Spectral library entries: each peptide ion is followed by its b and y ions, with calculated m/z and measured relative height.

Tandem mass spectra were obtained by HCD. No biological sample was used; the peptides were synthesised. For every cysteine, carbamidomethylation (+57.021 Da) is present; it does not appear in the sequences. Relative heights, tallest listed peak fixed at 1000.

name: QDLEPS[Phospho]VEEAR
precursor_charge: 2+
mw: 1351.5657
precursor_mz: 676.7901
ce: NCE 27
ions:
  175.119: 140  # y1
  244.093: 480  # b2
  246.156: 210  # y2
  357.177: 480  # b3
  375.199: 150  # y3
  434.184: 1000  # y7++
  486.219: 500  # b4
  867.361: 860  # y7
  978.382: 120  # b8
  996.403: 90  # y8
  1109.487: 200  # y9

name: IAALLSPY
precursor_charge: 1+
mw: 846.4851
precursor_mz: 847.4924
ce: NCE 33
ions:
  182.081: 30  # y1
  185.128: 210  # b2
  256.166: 1000  # b3
  279.134: 680  # y2
  366.166: 300  # y3
  369.250: 640  # b4
  482.334: 80  # b5
  569.366: 60  # b6

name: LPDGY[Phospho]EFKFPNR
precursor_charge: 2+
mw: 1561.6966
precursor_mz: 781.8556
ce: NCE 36
ions:
  175.119: 230  # y1
  211.144: 50  # b2
  289.162: 50  # y2
  326.171: 70  # b3
  383.193: 40  # b4
  386.215: 1000  # y3
  533.283: 790  # y4
  590.763: 30  # y8++
  619.274: 260  # y9++
  626.222: 40  # b5
  661.378: 370  # y5
  676.787: 190  # y10++
  725.314: 580  # y11++
  755.265: 40  # b6
  808.446: 380  # y6
  902.333: 10  # b7
  937.489: 250  # y7
  1030.428: 30  # b8
  1177.497: 20  # b9
  1180.519: 60  # y8
  1237.540: 280  # y9
  1352.567: 270  # y10
  1449.620: 60  # y11

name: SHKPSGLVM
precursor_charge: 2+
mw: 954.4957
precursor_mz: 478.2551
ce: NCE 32
ions:
  150.058: 710  # y1
  225.098: 670  # b2
  249.127: 370  # y2
  353.193: 220  # b3
  354.195: 340  # b7++
  403.730: 140  # b8++
  434.739: 30  # y8++
  450.246: 20  # b4
  537.278: 20  # b5
  594.299: 110  # b6
  603.317: 40  # y6
  707.383: 1000  # b7
  731.412: 180  # y7
  806.452: 170  # b8

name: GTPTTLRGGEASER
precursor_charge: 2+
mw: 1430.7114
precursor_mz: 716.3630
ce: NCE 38
ions:
  159.076: 110  # b2
  175.119: 1000  # y1
  256.129: 70  # b3
  304.162: 60  # y2
  391.194: 50  # y3
  458.225: 30  # b5
  462.231: 400  # y4
  485.751: 50  # b10++
  487.754: 100  # y9++
  538.278: 50  # y10++
  629.307: 230  # b13++
  637.328: 290  # y12++
  648.295: 90  # y6
  705.316: 570  # y7
  727.410: 80  # b7
  841.453: 30  # b9
  970.495: 240  # b10
  1041.532: 80  # b11
  1075.549: 30  # y10
  1128.564: 40  # b12
  1257.607: 360  # b13

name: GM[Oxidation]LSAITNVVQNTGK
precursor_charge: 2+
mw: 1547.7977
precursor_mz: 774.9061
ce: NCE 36
ions:
  147.113: 70  # y1
  204.134: 140  # y2
  205.064: 1000  # b2
  305.182: 190  # y3
  318.148: 200  # b3
  373.214: 40  # y7++
  405.180: 60  # b4
  419.225: 310  # y4
  476.217: 70  # b5
  547.283: 330  # y5
  646.352: 450  # y6
  745.420: 110  # y7
  859.463: 190  # y8
  960.511: 420  # y9
  1073.595: 150  # y10
  1144.632: 110  # y11
  1231.664: 140  # y12
  1344.748: 40  # y13

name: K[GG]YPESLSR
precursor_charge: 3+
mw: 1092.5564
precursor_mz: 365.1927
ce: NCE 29
ions:
  136.074: 510  # imm(Y)
  175.119: 380  # y1
  262.151: 330  # y2
  344.685: 340  # y6++
  375.235: 210  # y3
  406.208: 170  # b2
  462.267: 1000  # y4
  591.310: 590  # y5
  688.362: 350  # y6